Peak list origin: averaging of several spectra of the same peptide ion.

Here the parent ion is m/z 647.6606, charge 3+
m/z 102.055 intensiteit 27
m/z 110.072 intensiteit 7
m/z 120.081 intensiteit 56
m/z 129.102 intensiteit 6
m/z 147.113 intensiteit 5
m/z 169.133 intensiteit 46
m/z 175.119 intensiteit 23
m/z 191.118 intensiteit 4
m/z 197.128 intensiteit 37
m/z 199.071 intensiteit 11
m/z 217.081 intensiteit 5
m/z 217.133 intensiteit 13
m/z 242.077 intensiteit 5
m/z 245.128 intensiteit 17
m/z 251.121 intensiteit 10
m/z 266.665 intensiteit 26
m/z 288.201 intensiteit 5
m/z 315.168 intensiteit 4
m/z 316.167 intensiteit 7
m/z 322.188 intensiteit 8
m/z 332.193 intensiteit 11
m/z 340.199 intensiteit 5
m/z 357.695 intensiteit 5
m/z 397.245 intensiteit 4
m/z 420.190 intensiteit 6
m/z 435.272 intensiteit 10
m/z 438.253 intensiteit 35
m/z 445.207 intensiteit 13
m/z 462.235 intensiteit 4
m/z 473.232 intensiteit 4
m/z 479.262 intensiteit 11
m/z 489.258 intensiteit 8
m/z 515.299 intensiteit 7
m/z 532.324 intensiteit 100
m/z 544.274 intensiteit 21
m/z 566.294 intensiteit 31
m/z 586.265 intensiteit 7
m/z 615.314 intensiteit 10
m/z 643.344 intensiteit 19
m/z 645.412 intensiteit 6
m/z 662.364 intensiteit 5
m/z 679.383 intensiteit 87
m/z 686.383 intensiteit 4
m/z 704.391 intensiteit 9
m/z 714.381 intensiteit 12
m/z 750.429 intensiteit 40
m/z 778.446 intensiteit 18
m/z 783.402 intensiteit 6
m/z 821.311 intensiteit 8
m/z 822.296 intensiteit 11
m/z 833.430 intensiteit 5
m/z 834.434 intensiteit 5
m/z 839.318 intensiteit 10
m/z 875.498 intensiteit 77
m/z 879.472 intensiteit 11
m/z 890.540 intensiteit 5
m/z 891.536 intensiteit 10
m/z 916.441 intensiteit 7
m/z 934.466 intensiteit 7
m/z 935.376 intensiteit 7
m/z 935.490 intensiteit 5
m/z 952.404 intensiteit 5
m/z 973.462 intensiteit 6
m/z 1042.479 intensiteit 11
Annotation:
Imm-E: 102.055
Imm-F: 120.081
y1-H2O: 129.102
y1: 147.113
a2: 251.121
y3-NH3: 315.168
y3: 332.193
internal-PVIS: 397.245
internal-SFNA: 420.190
y8^2+: 438.253
y4-NH3: 462.235
internal-TEEL: 473.232
y4: 479.262
y5: 566.294
y6: 679.383
y7: 778.446
b7-H2O: 822.296
y8: 875.498
b8-H2O: 935.376
Top candidate: MFSN(deam)TEELLPVISFNAK (prob. 90%)
PTMs: deamidation on N4 | Explained intensity: 41% | Bonds covered: 7 of 16 | Organism: Escherichia coli

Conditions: The material is from Escherichia coli. How were the ions fragmented? By HCD.